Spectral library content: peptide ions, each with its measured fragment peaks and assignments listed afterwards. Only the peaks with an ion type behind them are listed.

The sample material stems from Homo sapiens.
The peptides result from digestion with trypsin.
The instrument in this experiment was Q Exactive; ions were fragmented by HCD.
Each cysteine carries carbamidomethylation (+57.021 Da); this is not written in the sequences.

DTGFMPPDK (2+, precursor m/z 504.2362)
	70.066 = 86 [imm(P)]
	74.061 = 17 [imm(T)]
	84.082 = 46 [imm(K-NH3)]
	88.041 = 15 [a1]
	120.083 = 32 [imm(F)]
	129.104 = 89 [y1-H2O]
	130.089 = 33 [y1-NH3]
	147.115 = 77 [y1]
	189.089 = 52 [a2]
	217.085 = 17 [b2]
	256.097 = 20 [b3-H2O]
	359.198 = 20 [y3]
	456.250 = 100 [y4]
	587.293 = 18 [y5]
	791.381 = 31 [y7]
Assignment confidence: 99%

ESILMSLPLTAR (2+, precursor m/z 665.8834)
	102.056 = 3 [a1]
	104.055 = 5 [imm(M)]
	173.129 = 10 [internal-SI-CO]
	175.120 = 10 [y1]
	187.147 = 3 [internal-LT-CO]
	189.090 = 4 [a2]
	197.132 = 5 [internal-LT-H2O]
	199.074 = 18 [b2-H2O]
	199.184 = 7 [internal-IL-CO]
	201.126 = 17 [internal-SI]
	215.143 = 4 [internal-LT]
	217.085 = 22 [b2]
	227.179 = 7 [internal-IL]
	246.157 = 3 [y2]
	312.158 = 46 [b3-H2O]
	330.171 = 32 [b3]
	332.170 = 4 [internal-LMS]
	347.206 = 3 [y3]
	425.245 = 15 [b4-H2O]
	443.247 = 6 [b4]
	540.315 = 7 [y5-NH3]
	556.293 = 3 [b5-H2O]
	557.347 = 73 [y5]
	670.437 = 21 [y6]
	757.465 = 97 [y7]
	888.508 = 100 [y8]
	1001.594 = 63 [y9]
	1114.665 = 3 [y10]
Assignment confidence: 99%